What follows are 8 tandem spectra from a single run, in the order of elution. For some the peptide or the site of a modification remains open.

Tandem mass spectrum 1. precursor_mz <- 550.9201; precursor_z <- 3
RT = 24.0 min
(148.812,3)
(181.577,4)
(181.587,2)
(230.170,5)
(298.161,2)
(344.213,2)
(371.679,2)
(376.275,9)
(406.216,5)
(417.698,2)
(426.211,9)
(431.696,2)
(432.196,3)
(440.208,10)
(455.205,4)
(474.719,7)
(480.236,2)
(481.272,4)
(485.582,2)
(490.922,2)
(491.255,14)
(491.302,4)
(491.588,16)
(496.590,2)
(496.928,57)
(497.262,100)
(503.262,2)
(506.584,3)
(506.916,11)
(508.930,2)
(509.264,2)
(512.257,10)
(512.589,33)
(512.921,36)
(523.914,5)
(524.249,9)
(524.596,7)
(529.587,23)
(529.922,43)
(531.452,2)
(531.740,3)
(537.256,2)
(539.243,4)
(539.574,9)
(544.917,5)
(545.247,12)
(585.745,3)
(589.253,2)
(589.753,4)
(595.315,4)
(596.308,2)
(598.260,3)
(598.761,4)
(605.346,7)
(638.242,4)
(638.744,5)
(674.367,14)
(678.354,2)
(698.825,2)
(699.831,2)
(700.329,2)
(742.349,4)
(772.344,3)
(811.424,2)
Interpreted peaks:
m/z 376.275: y1 +K[TMT6plex]
m/z 491.302: y2 +D
m/z 605.346: y3 +N
m/z 772.344: y4 +S[Phospho]
m/z 455.205: y5++ +H
m/z 585.745: y7++ +NM[Oxidation]
m/z 344.213: b1 +[TMT6plex]-N
m/z 481.272: b2 +H
m/z 595.315: b3 +N
m/z 298.161: b3++
m/z 742.349: b4 +M[Oxidation]
m/z 371.679: b4++
m/z 440.208: b5++ +H
m/z 638.242: b8++ +S[Phospho]ND
m/z 674.367: y4-H3PO4
m/z 811.424: y5-H3PO4
m/z 406.216: y5-H3PO4++
m/z 678.354: b4-CH4SO
m/z 431.696: b5-NH3++
m/z 474.719: b6-H3PO4++
m/z 531.740: b7-H3PO4++
m/z 589.253: b8-H3PO4++
m/z 529.587: prec-CH4SO+++
m/z 544.917: prec-H2O+++
m/z 545.247: prec-NH3+++
m/z 230.170: tag ion
m/z 529.922: prec-CH4SO+++ iso1
m/z 638.744: b8++ iso1
Peptide call: [TMT6plex]-NHNM[Oxidation]HS[Phospho]NDK[TMT6plex], probability 99%
Stretches of unproven order: none

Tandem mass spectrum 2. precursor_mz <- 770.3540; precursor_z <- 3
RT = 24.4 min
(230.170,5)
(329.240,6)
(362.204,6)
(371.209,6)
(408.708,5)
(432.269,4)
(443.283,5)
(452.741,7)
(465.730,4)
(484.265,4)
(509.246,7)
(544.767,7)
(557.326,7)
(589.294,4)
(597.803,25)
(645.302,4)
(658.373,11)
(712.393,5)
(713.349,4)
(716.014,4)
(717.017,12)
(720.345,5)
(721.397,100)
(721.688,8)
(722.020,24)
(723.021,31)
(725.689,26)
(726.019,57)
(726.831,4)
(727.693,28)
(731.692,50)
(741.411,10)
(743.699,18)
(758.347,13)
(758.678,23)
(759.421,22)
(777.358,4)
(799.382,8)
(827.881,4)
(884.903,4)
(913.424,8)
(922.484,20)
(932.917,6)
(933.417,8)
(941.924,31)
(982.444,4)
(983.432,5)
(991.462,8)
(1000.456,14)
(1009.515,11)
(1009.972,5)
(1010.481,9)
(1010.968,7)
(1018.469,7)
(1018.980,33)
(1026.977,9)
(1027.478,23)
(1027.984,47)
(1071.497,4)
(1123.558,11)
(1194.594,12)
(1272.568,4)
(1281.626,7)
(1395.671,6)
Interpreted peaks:
m/z 432.269: y3 +TRR
m/z 329.240: b1 +[TMT6plex]-V
m/z 443.283: b2 +N
m/z 557.326: b3 +N
m/z 658.373: b4 +T
m/z 759.421: b5 +T
m/z 922.484: b6 +Y
m/z 1009.515: b7 +S
m/z 1123.558: b8 +N
m/z 1194.594: b9 +A
m/z 1281.626: b10 +S
m/z 1395.671: b11 +N
m/z 408.708: y7-H3PO4++
m/z 465.730: y8-H3PO4++
m/z 509.246: y9-H3PO4++
m/z 544.767: y10-H3PO4++
m/z 645.302: y12-H3PO4++
m/z 726.831: y13-H3PO4++
m/z 777.358: y14-H3PO4++
m/z 827.881: y15-H3PO4++
m/z 884.903: y16-H3PO4++
m/z 941.924: y17-H3PO4++
m/z 741.411: b5-H2O
m/z 1018.980: b17-H3PO4++
m/z 230.170: tag ion
Peptide call: [TMT6plex]-VNNTTYSNASNSNNS[Phospho]TRR, probability 60%; else [TMT6plex]-VNNTTYSNASNS[Phospho]NNSTRR, probability 30%; else [TMT6plex]-VNNTTYSNASNSNNST[Phospho]RR, probability 10%
The fragments leave the site open.

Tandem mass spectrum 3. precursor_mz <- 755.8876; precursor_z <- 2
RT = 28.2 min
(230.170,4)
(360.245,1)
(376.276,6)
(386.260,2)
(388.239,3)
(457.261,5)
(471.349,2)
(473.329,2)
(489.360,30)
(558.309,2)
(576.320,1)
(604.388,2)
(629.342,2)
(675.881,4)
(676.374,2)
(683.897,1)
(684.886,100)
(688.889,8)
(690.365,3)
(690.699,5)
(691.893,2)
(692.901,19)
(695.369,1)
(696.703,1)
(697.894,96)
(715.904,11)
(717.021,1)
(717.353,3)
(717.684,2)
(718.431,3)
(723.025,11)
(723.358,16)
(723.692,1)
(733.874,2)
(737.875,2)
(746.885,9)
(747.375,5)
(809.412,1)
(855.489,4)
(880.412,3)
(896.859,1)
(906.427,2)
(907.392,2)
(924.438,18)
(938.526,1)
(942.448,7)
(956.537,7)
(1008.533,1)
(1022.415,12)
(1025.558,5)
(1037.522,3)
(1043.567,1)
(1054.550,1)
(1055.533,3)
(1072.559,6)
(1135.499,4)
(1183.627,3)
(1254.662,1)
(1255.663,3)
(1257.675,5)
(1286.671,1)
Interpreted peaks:
m/z 376.276: y1 +K[TMT6plex]
m/z 489.360: y2 +I
m/z 604.388: y3 +D
m/z 718.431: y4 +N
m/z 855.489: y5 +H
m/z 956.537: y6 +T
m/z 388.239: b2 +[TMT6plex]-GT
m/z 907.392: b6
m/z 1022.415: b7 +D
m/z 1135.499: b8 +I
m/z 471.349: y2-H2O
m/z 938.526: y6-H2O
m/z 1025.558: y7-H3PO4
m/z 457.261: b3-H3PO4
m/z 558.309: b4-H3PO4
m/z 695.369: b5-H3PO4
m/z 809.412: b6-H3PO4
m/z 924.438: b7-H3PO4
m/z 1037.522: b8-H3PO4
m/z 360.245: a2
m/z 746.885: prec-H2O++
m/z 747.375: prec-NH3++
m/z 230.170: tag ion
Peptide call: [TMT6plex]-GTS[Phospho]THNDIK[TMT6plex], probability 95%
Stretches of unproven order: G1-T2

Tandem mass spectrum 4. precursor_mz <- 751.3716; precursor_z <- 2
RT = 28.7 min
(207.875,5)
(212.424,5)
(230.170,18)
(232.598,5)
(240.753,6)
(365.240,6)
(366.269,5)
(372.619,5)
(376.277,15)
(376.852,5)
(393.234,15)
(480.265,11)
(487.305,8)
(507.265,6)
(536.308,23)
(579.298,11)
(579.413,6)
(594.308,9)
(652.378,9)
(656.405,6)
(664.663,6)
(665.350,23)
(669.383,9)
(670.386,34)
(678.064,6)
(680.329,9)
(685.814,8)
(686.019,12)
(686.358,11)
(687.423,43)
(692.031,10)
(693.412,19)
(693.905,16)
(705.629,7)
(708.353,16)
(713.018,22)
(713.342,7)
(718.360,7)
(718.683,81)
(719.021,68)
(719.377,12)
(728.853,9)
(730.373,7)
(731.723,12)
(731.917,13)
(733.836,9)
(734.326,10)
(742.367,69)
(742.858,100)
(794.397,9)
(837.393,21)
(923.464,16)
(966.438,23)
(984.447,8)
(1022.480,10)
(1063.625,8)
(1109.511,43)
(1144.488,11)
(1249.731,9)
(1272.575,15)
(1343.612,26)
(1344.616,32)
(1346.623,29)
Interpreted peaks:
m/z 376.277: y1 +K[TMT6plex]
m/z 536.308: y2 +C[Carbamidomethyl]
m/z 665.350: y3 +E
m/z 794.397: y4 +E
m/z 1022.480: y6 +NN
m/z 1109.511: y7 +S
m/z 393.234: b1 +[TMT6plex]-Y
m/z 480.265: b2 +S
m/z 594.308: b3 +N
m/z 708.353: b4 +N
m/z 837.393: b5 +E
m/z 966.438: b6 +E
m/z 365.240: a1
m/z 742.367: prec-H2O++
m/z 742.858: prec-NH3++
m/z 230.170: tag ion
Peptide call: [TMT6plex]-YSNNEEC[Carbamidomethyl]K[TMT6plex], probability 99%
Stretches of unproven order: none

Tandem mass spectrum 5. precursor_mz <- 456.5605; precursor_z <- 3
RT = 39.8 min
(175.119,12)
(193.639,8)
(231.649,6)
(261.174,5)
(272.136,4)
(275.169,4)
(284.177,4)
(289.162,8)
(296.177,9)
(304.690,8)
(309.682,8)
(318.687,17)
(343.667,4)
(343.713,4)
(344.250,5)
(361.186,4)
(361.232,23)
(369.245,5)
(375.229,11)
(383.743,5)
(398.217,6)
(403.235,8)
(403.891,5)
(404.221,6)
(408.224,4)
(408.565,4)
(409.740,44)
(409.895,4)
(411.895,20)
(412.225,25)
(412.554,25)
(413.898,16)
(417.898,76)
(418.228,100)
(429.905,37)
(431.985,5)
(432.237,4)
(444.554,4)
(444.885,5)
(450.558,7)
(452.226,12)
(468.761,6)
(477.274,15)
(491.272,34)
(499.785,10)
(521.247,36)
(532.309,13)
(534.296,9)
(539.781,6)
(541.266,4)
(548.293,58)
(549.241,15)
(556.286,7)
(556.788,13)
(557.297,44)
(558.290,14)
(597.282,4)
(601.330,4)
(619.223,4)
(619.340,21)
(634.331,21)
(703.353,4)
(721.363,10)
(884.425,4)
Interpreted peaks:
m/z 175.119: y1 +R
m/z 289.162: y2 +N
m/z 452.226: y3 +Y
m/z 619.223: y4 +S[Phospho]
m/z 193.639: b1++ +[TMT6plex]-R
m/z 275.169: b2++ +Y
m/z 318.687: b3++ +S
m/z 375.229: b4++ +I
m/z 597.282: b7++ +S[Phospho]YN
m/z 272.136: y2-NH3
m/z 521.247: y4-H3PO4
m/z 634.331: y5-H3PO4
m/z 721.363: y6-H3PO4
m/z 361.186: y6-H3PO4++
m/z 884.425: y7-H3PO4
m/z 532.309: b2-NH3
m/z 619.340: b3-NH3
m/z 309.682: b3-H2O++
m/z 409.740: b5-H3PO4++
m/z 491.272: b6-H3PO4++
m/z 548.293: b7-H3PO4++
m/z 450.558: prec-H2O+++
Peptide call: [TMT6plex]-RYSIS[Phospho]YNR, probability 99%
Stretches of unproven order: none

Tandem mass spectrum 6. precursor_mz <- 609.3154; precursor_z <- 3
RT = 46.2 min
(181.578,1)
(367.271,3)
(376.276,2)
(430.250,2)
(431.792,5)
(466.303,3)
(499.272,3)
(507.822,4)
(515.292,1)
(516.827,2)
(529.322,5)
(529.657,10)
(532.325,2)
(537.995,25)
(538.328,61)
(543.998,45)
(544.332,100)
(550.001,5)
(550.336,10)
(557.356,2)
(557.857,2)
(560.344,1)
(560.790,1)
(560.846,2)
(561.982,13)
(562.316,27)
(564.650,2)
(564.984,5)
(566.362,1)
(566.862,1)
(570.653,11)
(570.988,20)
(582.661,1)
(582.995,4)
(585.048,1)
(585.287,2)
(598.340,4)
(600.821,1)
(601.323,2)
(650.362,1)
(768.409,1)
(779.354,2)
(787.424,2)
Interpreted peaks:
m/z 376.276: y1 +K[TMT6plex]
m/z 367.271: y2++ +K[TMT6plex]
m/z 431.792: y3++ +E
m/z 515.292: y4++ +S[Phospho]
m/z 430.250: b2 +[TMT6plex]-AE
m/z 466.303: y4-H3PO4++
m/z 516.827: y5-H3PO4++
m/z 566.362: y6-H3PO4++
m/z 499.272: b3-H3PO4
m/z 598.340: b4-H3PO4
m/z 779.354: b5-H2O
m/z 566.862: y6-H3PO4++ iso1
Peptide call: [TMT6plex]-AES[Phospho]VTS[Phospho]EK[TMT6plex]K[TMT6plex], probability 90%
Stretches of unproven order: A1-E2, S3-T5

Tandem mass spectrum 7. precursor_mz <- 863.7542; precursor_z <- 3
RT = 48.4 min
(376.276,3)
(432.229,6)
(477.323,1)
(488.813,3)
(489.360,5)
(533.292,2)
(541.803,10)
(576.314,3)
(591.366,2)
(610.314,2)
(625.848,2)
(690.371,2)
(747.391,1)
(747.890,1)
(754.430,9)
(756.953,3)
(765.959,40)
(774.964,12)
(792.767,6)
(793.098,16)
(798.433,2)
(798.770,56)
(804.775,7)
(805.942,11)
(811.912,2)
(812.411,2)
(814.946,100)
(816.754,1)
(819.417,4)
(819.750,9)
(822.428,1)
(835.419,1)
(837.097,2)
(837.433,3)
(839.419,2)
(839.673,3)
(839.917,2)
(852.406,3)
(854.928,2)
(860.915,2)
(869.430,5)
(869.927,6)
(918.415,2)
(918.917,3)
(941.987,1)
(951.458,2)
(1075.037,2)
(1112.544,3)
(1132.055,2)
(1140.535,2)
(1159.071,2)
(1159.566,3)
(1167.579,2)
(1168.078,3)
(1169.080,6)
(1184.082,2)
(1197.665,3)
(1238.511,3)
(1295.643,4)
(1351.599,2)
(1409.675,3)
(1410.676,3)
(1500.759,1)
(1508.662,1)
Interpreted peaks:
m/z 376.276: y1 +K[TMT6plex]
m/z 477.323: y2 +T
m/z 591.366: y3 +N
m/z 754.430: y4 +Y
m/z 1112.544: y7 +NED
m/z 610.314: b3 +[TMT6plex]-NHE
m/z 541.803: b5++ +K[TMT6plex]D
m/z 918.415: b11++
m/z 1409.675: y10-H3PO4
m/z 533.292: b5-NH3++
m/z 576.314: b6-H3PO4++
m/z 625.848: b7-H3PO4++
m/z 690.371: b8-H3PO4++
m/z 747.391: b9-H3PO4++
m/z 811.912: b10-H3PO4++
m/z 869.430: b11-H3PO4++
m/z 747.890: b9-H3PO4++ iso1
m/z 812.411: b10-H3PO4++ iso1
m/z 869.927: b11-H3PO4++ iso1
m/z 918.917: b11++ iso1
m/z 1410.676: y10-H3PO4 iso1
Peptide call: [TMT6plex]-NHEK[TMT6plex]DS[Phospho]VENEDYNTK[TMT6plex], probability 90%
Stretches of unproven order: N1-E3, K4-D5, S6-E8, N9-D11

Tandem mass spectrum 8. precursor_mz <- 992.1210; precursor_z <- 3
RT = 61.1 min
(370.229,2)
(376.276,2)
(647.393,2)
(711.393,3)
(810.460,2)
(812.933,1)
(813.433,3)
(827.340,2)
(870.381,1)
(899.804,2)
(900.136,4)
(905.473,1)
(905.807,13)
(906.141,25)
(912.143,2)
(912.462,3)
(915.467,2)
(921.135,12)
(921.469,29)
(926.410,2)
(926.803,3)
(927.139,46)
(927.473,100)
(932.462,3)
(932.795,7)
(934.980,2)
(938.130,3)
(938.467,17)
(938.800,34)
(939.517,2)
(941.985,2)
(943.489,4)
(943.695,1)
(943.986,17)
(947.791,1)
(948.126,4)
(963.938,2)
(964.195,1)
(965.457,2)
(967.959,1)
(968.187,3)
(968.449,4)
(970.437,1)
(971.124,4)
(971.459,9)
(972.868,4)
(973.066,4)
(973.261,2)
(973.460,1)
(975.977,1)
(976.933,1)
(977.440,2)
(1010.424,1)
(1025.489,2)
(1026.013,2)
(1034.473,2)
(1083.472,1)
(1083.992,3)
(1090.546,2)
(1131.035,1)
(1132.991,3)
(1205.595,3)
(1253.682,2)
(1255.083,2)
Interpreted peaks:
m/z 376.276: y1 +K[TMT6plex]
m/z 711.393: y4 +SM[Oxidation]T
m/z 810.460: y5 +V
m/z 827.340: b5
m/z 926.410: b6 +V
m/z 647.393: y4-CH4SO
m/z 370.229: b2-H3PO4
m/z 915.467: b7-H3PO4
Peptide call: [TMT6plex]-AS[Phospho]TEEVSQERSENS[Phospho]IQVSM[Oxidation]TK[TMT6plex], probability 50%; else [TMT6plex]-AS[Phospho]TEEVSQERS[Phospho]ENSIQVSM[Oxidation]TK[TMT6plex], probability 25%; else [TMT6plex]-AST[Phospho]EEVSQERSENS[Phospho]IQVSM[Oxidation]TK[TMT6plex], probability 5%
The fragments leave the site open.

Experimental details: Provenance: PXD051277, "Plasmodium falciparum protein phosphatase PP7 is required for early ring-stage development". Organism: Plasmodium falciparum 3D7. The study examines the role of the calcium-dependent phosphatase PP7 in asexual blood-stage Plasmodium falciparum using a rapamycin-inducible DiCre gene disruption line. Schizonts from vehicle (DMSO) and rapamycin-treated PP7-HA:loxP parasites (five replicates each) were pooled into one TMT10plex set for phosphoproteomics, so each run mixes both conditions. Sample conditions: strain: 3D7 DiCre PP7-HA:loxP; material: schizonts (saponin-lysed parasite pellet); medium: RPMI 1640 with Albumax II in human erythrocytes; extract: SMOAC phosphopeptide enrichment, basic reversed-phase fractionation; tmt channels: vehicle (DMSO) vs rapamycin-induced PP7 disruption, 5 each; fraction: fraction 4. Enzyme: trypsin. MS2 spectra: CID, acquired on Orbitrap Eclipse.